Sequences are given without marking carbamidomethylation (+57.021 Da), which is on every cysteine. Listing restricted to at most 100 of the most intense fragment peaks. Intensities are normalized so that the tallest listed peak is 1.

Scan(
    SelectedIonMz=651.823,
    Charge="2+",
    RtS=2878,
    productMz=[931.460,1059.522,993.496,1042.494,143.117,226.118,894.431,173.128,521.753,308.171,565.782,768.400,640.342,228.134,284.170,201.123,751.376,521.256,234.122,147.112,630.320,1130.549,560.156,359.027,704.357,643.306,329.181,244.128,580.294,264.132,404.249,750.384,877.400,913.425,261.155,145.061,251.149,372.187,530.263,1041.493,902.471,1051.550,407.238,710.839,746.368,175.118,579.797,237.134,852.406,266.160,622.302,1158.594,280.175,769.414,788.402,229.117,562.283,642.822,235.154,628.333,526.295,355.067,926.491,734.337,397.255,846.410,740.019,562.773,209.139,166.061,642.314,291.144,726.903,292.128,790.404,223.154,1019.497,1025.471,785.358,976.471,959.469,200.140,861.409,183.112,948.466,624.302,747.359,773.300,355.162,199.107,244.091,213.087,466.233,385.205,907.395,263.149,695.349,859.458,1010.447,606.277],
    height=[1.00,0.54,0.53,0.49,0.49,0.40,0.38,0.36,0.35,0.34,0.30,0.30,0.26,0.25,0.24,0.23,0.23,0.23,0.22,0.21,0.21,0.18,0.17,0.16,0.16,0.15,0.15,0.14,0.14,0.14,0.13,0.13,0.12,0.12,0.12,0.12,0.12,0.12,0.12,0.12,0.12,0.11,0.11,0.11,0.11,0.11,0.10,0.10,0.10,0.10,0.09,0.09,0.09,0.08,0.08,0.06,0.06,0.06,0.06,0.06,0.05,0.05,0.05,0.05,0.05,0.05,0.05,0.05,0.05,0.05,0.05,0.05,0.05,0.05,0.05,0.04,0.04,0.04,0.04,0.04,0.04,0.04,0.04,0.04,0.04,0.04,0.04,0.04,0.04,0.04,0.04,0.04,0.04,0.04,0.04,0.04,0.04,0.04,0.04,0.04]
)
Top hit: [Carbamyl]-TVQYQNELHK, probability 0.99
Mods: carbamylation on the N-terminus | Chemical formula: C56H87N17O19 | Calculated mass: 1301.6364 Da | Explained intensity: 47% | Residues whose order the peaks leave open: none
Labelled peaks:
  931.460 y7
  1059.522 y8
  1042.494 y8-NH3
  226.118 b2-H2O
  521.753 y8-NH3++
  768.400 y6
  640.342 y5
  228.134 internal VQ
  284.170 y2
  751.376 y6-NH3
  521.256 y8-H2O++
  147.112 y1
  643.306 p-NH3++
  244.128 b2
  580.294 y9++ isotope
  264.132 internal QY-CO
  750.384 y6-H2O
  145.061 b1
  251.149 internal LH
  372.187 b3
  530.263 y8++
  579.797 y9++
  266.160 y2-H2O
  1158.594 y9
  642.822 p-H2O++
  526.295 y4
  397.255 y3
  292.128 internal QY
  223.154 internal LH-CO
  200.140 internal VQ-CO
  355.162 b3-NH3
  244.091 internal NE
  466.233 y7++

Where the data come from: Species sampled: Homo sapiens. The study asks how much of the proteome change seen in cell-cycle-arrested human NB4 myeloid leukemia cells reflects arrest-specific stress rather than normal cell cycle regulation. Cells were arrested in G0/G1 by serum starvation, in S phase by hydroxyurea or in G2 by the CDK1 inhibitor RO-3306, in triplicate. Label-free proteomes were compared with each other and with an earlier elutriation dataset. Recorded for this sample: strain: NB4; material: cells; medium: RPMI-1640; method: label-free nanoLC-MS/MS, Q Exactive, Top10 HCD. Digestion was done with trypsin. Method used for fragmentation: HCD.